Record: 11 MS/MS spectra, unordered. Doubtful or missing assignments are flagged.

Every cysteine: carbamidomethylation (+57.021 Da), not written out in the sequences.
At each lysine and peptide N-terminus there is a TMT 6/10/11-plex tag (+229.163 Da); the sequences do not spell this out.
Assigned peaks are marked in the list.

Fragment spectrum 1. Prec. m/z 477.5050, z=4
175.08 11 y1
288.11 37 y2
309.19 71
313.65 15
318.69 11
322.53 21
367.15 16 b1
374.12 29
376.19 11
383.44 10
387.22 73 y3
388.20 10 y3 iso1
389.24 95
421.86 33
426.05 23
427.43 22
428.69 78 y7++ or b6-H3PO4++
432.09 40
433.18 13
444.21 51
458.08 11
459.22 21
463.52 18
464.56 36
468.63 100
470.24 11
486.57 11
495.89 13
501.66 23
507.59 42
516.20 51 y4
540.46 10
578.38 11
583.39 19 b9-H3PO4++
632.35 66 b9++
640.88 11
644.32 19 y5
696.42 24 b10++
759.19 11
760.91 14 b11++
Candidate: HPPVLT(+79.97)PPDQEVIR
Est. probability: 99%
Mods: phosphorylation on T6
Cleavages seen: 6 of 13

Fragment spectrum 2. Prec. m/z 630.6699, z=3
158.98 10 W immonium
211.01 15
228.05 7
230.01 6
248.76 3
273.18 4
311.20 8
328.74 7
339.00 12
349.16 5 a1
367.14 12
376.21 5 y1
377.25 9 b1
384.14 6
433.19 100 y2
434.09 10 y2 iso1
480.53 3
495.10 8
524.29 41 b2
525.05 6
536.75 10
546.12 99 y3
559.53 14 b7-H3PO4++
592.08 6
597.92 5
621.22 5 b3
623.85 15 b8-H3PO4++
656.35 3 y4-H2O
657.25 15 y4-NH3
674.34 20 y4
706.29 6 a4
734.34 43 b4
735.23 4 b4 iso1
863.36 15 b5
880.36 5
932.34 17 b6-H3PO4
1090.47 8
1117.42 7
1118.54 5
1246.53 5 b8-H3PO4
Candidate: FFPLES(+79.97)WQIGK
Est. probability: 99%
Mods: phosphorylation on S6
Cleavages seen: 9 of 10

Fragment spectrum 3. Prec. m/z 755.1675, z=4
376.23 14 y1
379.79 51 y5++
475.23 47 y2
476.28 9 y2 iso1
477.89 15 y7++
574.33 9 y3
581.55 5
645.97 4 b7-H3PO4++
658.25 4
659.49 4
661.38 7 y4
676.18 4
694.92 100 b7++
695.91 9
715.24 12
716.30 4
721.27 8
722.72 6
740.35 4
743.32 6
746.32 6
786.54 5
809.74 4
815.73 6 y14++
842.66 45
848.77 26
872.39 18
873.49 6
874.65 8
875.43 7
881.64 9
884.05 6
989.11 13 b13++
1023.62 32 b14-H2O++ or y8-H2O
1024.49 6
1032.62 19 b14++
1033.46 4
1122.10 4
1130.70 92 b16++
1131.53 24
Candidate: QQS(+79.97)FCAKPPPSPLSPVPSVVK
Est. probability: 90%
Other possibilities: QQSFCAKPPPS(+79.97)PLSPVPSVVK (confidence 5%)
Mods: phosphorylation on S3
Cleavages seen: 8 of 20

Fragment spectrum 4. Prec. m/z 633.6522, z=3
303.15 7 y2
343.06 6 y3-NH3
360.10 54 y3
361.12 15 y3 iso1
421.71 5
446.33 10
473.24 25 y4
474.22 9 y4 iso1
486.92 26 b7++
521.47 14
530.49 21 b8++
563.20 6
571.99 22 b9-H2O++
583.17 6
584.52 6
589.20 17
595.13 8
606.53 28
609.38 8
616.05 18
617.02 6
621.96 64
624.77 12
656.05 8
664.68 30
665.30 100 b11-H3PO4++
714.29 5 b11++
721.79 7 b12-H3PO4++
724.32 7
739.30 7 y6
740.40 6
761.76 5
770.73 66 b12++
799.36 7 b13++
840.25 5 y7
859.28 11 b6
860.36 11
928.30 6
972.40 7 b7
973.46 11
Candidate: NVAETDLSTS(+79.97)VLGQR
Est. probability: 80%
Other possibilities: NVAETDLST(+79.97)SVLGQR (confidence 10%); NVAETDLS(+79.97)TSVLGQR (confidence 5%)

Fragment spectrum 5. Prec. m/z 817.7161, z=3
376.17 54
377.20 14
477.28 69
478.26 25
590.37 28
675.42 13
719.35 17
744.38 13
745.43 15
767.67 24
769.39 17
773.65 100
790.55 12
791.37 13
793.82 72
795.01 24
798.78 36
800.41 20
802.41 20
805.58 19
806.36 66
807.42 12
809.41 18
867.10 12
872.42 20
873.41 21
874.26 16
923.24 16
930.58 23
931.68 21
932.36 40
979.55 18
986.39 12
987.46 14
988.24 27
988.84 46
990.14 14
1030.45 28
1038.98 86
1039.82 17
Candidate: no peptide assigned

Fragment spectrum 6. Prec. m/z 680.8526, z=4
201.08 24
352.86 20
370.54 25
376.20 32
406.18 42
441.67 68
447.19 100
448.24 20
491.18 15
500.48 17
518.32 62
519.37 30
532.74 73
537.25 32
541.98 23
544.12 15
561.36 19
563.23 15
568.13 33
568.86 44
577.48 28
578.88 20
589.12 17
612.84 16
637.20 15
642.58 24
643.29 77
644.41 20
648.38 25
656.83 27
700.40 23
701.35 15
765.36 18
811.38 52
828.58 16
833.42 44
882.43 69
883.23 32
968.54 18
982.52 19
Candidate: no confident match

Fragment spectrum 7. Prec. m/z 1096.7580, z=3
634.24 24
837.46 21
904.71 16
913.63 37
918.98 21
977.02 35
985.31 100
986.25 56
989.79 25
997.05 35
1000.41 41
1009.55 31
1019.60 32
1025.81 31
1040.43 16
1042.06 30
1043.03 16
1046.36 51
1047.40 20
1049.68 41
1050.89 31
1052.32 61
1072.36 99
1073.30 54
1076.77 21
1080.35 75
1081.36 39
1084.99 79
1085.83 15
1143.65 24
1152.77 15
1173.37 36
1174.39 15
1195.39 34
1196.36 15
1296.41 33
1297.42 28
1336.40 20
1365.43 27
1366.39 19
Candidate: none found

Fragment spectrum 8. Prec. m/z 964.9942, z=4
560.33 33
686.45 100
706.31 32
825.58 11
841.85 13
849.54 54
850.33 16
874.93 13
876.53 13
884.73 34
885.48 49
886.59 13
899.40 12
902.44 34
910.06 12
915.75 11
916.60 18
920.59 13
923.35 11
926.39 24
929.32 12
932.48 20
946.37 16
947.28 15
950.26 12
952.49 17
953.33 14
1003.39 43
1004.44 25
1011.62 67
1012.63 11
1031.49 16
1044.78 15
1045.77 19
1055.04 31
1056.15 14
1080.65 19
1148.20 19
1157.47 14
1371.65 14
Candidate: unknown

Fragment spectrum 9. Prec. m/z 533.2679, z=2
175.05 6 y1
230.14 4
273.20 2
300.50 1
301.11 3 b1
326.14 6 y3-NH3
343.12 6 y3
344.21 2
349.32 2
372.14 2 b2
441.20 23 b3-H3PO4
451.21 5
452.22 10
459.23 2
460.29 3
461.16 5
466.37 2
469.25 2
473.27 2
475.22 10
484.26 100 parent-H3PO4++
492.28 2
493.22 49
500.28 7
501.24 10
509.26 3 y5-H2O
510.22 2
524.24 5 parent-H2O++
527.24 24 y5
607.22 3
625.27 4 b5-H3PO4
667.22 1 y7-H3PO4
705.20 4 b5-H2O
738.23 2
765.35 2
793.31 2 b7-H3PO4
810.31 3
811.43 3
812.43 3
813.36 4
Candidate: AAS(+79.97)PSPAR
Est. probability: 55%
Other possibilities: AASPS(+79.97)PAR (confidence 45%)

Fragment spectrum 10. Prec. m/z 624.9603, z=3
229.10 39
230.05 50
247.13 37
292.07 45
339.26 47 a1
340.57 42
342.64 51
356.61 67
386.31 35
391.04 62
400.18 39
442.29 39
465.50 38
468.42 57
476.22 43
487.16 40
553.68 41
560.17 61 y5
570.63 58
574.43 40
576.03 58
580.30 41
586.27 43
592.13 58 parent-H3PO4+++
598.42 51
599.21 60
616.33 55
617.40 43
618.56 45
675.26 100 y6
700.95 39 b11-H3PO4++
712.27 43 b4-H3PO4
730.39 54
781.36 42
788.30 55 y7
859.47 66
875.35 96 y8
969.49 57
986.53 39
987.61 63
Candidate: HFS(+79.97)ESTSIDNALSR
Est. probability: 75%
Other possibilities: HFSES(+79.97)TSIDNALSR (confidence 20%)

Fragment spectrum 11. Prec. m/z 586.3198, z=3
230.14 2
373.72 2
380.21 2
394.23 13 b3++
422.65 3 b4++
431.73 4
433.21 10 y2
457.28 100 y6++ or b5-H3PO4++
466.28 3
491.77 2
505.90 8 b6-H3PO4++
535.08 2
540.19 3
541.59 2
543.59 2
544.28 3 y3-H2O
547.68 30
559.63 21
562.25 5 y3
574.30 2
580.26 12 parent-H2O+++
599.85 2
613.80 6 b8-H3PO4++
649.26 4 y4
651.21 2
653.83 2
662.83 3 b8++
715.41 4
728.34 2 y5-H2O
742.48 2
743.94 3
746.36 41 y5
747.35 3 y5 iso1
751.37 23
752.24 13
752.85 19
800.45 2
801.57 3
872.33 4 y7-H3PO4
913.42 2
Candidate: KAEGS(+79.97)PSEGK
Est. probability: 99%
Mods: phosphorylation on S5
Cleavages seen: 6 of 9

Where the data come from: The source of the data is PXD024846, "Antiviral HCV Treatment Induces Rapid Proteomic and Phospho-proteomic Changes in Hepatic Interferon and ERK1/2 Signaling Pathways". Organism of origin: Homo sapiens. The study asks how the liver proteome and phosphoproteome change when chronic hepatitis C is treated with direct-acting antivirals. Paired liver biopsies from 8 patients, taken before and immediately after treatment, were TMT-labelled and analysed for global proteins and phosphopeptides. Acquisition was done on Orbitrap Fusion. Fragment masses are of low resolution, good to about 0.5 m/z.